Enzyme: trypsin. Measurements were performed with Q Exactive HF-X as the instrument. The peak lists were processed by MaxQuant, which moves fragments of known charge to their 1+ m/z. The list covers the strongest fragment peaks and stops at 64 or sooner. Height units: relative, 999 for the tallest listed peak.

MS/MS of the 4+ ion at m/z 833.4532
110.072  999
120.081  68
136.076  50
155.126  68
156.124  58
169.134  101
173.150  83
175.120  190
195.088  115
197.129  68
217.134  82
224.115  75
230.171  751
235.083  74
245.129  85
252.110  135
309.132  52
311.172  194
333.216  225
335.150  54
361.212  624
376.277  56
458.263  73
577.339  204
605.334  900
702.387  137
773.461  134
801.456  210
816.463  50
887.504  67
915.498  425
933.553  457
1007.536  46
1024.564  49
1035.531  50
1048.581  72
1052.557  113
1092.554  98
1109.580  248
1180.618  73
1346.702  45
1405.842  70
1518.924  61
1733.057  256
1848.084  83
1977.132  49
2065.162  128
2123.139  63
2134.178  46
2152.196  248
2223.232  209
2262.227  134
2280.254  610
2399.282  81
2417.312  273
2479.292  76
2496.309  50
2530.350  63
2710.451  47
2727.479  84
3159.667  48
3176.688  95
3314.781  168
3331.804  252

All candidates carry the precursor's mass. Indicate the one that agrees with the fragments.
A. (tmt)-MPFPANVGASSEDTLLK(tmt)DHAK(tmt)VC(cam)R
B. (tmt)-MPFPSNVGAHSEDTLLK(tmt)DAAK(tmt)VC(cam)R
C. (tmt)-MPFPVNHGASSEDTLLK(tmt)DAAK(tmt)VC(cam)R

C: (tmt)-MPFPVNHGASSEDTLLK(tmt)DAAK(tmt)VC(cam)R. b and y ions matched in the spectrum: 6 for A, 13 for B and 19 for C.

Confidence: 99%
Fragment ions:
175.120,y1
335.150,y2
933.553,y6
1048.581,y7
1405.842,y8
1518.924,y9
1733.057,y11
1848.084,y12
1977.132,y13
2530.350,y19
361.212,b1
458.263,b2
605.334,b3
702.387,b4
801.456,b5
915.498,b6
1052.557,b7
1109.580,b8
1180.618,b9
2134.178,y15-17
2262.227,y17-17
2399.282,y18-17
1035.531,b7-17
1092.554,b8-17
333.216,a1
577.339,a3
773.461,a5
887.504,a6
1024.564,a7
169.134,internal PV-28
195.088,internal HG
197.129,internal PV
217.134,internal PF-28
224.115,internal NH-28
245.129,internal PF
252.110,internal NH
309.132,internal NHG
311.172,internal PVN
110.072,imm(H)
120.081,imm(F)
230.171,cleaved tag